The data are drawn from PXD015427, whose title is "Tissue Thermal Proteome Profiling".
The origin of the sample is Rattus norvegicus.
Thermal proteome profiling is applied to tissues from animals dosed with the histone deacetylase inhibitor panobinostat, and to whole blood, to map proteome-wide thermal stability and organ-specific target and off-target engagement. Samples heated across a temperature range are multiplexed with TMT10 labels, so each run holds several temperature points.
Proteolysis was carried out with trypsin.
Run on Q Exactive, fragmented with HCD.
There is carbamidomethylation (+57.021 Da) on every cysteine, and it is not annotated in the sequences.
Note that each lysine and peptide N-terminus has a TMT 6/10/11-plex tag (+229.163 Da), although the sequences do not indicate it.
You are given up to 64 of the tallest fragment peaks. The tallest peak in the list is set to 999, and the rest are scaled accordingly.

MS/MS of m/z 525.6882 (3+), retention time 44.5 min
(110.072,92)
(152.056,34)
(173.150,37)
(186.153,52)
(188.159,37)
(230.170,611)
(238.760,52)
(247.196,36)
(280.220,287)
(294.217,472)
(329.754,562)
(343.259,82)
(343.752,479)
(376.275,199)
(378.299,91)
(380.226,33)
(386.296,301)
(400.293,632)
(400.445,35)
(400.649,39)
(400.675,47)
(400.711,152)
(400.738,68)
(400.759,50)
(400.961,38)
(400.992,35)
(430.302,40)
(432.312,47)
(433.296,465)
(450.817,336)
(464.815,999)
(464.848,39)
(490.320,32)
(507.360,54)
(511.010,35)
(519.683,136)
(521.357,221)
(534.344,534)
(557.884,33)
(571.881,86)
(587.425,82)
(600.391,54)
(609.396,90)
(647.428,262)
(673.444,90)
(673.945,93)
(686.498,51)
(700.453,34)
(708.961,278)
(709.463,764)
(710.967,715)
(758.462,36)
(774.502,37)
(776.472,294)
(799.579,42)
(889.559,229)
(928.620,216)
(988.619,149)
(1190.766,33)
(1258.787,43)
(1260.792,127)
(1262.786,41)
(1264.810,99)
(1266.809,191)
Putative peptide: KVLELTGK
Match probability: 99%
Formula: C64[13C]12H134N13[15N]3O18; Precursor error: +3.3 ppm; Explained intensity: 54%
Fragment assignments: y1 376.28, y2 433.30, y3 534.34, y4 647.43, y5 776.47, y6 889.56, y7 988.62, b1 587.43, b1^2+ 294.22, b2 686.50, b2^2+ 343.75, b3 799.58, b3^2+ 400.29, b4 928.62, b4^2+ 464.82, b5^2+ 521.36, b6^2+ 571.88, b7^2+ 600.39, y5-H2O 758.46, y5-NH3^2+ 380.23, parent-H2O^3+ 519.68, tag ion 230.17